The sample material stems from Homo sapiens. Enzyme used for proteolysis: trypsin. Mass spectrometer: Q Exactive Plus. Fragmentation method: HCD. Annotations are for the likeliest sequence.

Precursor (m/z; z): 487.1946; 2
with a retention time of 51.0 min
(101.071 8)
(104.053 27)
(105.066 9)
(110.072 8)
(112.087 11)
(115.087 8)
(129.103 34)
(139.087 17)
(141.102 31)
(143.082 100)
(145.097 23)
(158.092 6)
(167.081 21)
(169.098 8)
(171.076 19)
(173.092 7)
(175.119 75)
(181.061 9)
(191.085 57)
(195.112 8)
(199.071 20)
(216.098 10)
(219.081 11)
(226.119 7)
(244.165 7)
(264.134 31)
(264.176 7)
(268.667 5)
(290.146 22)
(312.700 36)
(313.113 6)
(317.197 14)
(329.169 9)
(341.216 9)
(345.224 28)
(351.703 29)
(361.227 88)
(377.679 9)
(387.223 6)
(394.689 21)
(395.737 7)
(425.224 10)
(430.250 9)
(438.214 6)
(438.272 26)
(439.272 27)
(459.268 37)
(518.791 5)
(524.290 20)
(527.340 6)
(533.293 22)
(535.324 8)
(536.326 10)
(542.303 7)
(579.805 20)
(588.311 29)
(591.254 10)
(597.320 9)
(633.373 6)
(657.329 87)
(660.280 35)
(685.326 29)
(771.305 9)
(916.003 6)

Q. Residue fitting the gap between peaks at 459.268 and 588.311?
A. Between the peaks lies a gap of 129.043, matching glutamate (E), for which the residue mass is 129.043.

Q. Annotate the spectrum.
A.
104.053	imm(M)
112.087	imm(R-NH3)
158.092	y1-NH3
175.119	y1
191.085	a2
219.081	b2
329.169	y6-H3PO4^2+
345.224	y3
394.689	y7-H3PO4^2+
459.268	y4
588.311	y5
657.329	y6-H3PO4

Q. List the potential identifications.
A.
#1 SMS[+79.9663]ENAVR	0.99

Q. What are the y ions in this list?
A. y1, y3, y4 and y5.

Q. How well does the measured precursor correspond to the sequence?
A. By calculation the m/z is 487.1941, which means an error of +1.1 ppm.